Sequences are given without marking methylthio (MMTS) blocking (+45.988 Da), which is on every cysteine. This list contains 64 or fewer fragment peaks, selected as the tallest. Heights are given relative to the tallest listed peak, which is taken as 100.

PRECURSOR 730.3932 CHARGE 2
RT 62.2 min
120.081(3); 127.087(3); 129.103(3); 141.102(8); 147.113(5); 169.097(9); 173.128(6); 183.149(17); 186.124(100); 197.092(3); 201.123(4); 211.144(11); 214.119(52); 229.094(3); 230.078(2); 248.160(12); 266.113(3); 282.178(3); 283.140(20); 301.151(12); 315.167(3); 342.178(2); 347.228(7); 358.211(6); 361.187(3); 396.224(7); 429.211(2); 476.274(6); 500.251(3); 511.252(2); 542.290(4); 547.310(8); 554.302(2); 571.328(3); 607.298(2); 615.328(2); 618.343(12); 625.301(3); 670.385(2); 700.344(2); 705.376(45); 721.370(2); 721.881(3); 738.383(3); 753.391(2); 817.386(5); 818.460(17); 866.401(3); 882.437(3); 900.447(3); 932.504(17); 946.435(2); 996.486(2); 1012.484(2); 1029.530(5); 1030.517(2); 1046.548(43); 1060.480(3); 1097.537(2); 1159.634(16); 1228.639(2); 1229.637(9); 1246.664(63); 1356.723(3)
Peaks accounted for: 147.113: y1 +K; 248.160: y2 +T; 347.228: y3 +V; 476.274: y4 +E; 547.310: y5 +A; 618.343: y6 +A; 705.376: y7 +S; 818.460: y8 +L; 932.504: y9 +N; 1046.548: y10 +N; 1159.634: y11 +L; 1246.664: y12 +S; 214.119: b2 +NV; 301.151: b3 +S; 129.103: y1-H2O; 1029.530: y10-NH3; 1229.637: y12-NH3; 615.328: y12-NH3++; 197.092: b2-NH3; 283.140: b3-H2O; 396.224: b4-H2O; 511.252: b5-NH3; 625.301: b6-NH3; 738.383: b7-NH3; 186.124: a2; 721.881: precursor-NH3++; 173.128: int. SL-CO; 201.123: int. SL; 229.094: int. NN; 315.167: int. SLN; 342.178: int. LNN; 429.211: int. SLNN
Best match: NVSLNNLSAAEVTK
Estimated probability: 99%
Molecular formula: C61H106N18O23; Calculated monoisotopic mass: 1458.7678 Da; Matched intensity: 80%; Cleavages seen: 12 of 13; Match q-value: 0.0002; Protein: NADH dehydrogenase [ubiquinone] 1 alpha subcomplex subunit 2 (Ndufa2, D3ZS58); Position in protein: 75-88; Protein's organism: Rattus norvegicus; Measured neutral mass: 1458.772 Da

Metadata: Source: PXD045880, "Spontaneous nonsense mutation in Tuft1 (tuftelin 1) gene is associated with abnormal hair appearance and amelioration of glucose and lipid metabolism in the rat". The sample was sourced from Rattus norvegicus. The sample: strain: BXH6 recombinant inbred; material: liver; genotype: Tuft1 nonsense mutant. Protein cleavage by trypsin. The mass spectrometer used was Orbitrap Exploris 480, with HCD as the fragmentation method.